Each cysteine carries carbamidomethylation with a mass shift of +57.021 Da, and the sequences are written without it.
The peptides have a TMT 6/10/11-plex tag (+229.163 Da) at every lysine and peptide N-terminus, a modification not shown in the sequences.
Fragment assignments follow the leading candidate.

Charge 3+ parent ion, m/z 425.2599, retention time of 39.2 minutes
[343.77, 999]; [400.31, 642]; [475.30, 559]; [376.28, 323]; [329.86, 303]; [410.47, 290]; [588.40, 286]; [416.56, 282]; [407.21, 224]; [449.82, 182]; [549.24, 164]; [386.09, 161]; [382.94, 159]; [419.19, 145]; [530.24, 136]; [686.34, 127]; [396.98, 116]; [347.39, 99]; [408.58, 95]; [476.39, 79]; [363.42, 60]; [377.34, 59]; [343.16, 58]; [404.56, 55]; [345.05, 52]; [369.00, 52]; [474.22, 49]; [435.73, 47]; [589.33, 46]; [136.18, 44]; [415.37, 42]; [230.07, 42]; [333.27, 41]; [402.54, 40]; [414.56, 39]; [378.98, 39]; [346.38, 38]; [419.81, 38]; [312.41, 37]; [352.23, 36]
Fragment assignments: none
Best candidate: none found

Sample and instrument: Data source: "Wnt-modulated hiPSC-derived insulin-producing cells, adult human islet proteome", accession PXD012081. Source species: Homo sapiens. enzyme=trypsin. Data were collected with CID fragmentation on Orbitrap Fusion. Fragment tolerance: 0.5 m/z.